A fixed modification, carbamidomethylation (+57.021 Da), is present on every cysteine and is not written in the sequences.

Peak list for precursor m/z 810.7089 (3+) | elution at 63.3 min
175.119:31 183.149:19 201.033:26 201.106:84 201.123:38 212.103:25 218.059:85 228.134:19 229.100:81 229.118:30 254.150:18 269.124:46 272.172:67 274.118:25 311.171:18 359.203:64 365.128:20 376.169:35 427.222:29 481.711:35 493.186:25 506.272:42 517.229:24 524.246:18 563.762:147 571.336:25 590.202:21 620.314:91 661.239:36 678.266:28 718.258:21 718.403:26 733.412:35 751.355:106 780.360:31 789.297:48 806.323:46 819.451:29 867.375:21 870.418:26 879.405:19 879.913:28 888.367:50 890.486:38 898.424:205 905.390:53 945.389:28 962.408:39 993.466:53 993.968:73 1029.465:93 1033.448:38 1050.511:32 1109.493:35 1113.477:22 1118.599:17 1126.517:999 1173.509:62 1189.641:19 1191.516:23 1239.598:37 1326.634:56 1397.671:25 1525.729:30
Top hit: GCFGANAGAVGAASLPMFMNFSPR
Reliability: 99%
Modifications: only the fixed ones; Molecular formula: C106H160N30O30S3; Mass error: -1.2 ppm; Bond coverage: 19 of 23; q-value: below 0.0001; Source protein: ROK family protein (frcR, Q0K140); Residues: 380-403; Order not fixed by the main ion series: G1-C2, G4-A5, N6-A7, G8-A9
Interpreted peaks: y1 = 175.12 | y2 = 272.17 | y3 = 359.20 | y4 = 506.27 | y5 = 620.31 | y6 = 751.36 | y7 = 898.42 | y8 = 1029.47 | y9 = 1126.52 | y9 2+ = 563.76 | y10 = 1239.60 | y11 = 1326.63 | y12 = 1397.67 | y14 = 1525.73 | b2 = 218.06 | b3 = 365.13 | b5 = 493.19 | b7 = 678.27 | b9 = 806.32 | b10 = 905.39 | b11 = 962.41 | b12 = 1033.45 | b14 = 1191.52 | y9-NH3 = 1109.49 | b6-NH3 = 590.20 | b7-NH3 = 661.24 | b8-NH3 = 718.26 | b9-NH3 = 789.30 | b10-NH3 = 888.37 | b11-NH3 = 945.39 | b14-H2O = 1173.51 | internal PM-CO = 201.11 | internal SL = 201.12 | internal GAV = 228.13 | internal PM = 229.10 | internal PMF = 376.17

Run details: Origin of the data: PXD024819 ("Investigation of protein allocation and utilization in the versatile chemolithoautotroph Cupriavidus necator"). Organism(s): Cupriavidus necator H16. Recorded for this sample: strain: H16 (DSM 428); genome: GCA_000009285.2; material: whole cells; setting: chemostat steady state; medium: minimal medium, ammonium limitation (fructose carbon source); dilution rate: 0.20 per hour. The digest was prepared with trypsin. Tandem mass spectra were obtained on Q Exactive HF by means of HCD fragmentation.